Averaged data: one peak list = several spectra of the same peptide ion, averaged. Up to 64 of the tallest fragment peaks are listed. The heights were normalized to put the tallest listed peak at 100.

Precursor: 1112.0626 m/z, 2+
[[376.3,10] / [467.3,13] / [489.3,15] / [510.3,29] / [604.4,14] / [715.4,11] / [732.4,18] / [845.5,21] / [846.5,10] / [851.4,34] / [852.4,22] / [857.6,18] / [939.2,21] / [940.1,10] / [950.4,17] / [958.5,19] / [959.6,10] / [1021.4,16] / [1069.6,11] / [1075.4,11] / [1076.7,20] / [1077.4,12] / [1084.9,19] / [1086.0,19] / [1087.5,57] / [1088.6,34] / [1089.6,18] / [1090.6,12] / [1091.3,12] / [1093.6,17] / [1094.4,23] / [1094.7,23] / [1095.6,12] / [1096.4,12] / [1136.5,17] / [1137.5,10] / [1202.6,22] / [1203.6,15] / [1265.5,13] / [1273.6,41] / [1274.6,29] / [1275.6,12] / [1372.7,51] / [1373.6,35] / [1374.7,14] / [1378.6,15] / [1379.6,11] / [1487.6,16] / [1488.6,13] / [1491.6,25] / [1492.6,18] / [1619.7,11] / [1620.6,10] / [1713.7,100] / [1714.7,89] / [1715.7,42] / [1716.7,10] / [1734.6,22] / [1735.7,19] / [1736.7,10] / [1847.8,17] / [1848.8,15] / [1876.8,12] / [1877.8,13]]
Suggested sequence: AKFYPEDVADELIQDITQK
Confidence: firm
PTMs: none
Explained intensity: 78%
Bonds covered: 14 of 18
Protein: Ezrin (Ezr, P31977)
Residues: 82-100
Order taken from the database: K2-F3, P5-E6, T17-K19
Assigned peaks:
376.3: y3
489.3: y4
510.3: b4
604.4: y5
715.4: y6-NH3
732.4: y6
845.5: y7
846.5: y7 iso1
851.4: b7
852.4: b7 iso1
857.6: y15 2+
939.2: y16 2+
950.4: b8
958.5: y8
959.6: y8 iso1
1021.4: b9
1069.6: y9-H2O
1076.7: y18 2+
1087.5: y9
1088.6: y9 iso1
1136.5: b10
1137.5: b10 iso1
1202.6: y10
1203.6: y10 iso1
1265.5: b11
1273.6: y11
1274.6: y11 iso1
1372.7: y12
1373.6: y12 iso1
1378.6: b12
1379.6: b12 iso1
1487.6: y13
1488.6: y13 iso1
1491.6: b13
1492.6: b13 iso1
1619.7: b14
1620.6: b14 iso1
1713.7: y15
1714.7: y15 iso1
1734.6: b15
1735.7: b15 iso1
1847.8: b16
1848.8: b16 iso1
1876.8: y16
1877.8: y16 iso1

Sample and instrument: The analysed material came from Rattus norvegicus. Note that fragmentation was by CID. Expect fragment mass errors of up to 0.5 m/z.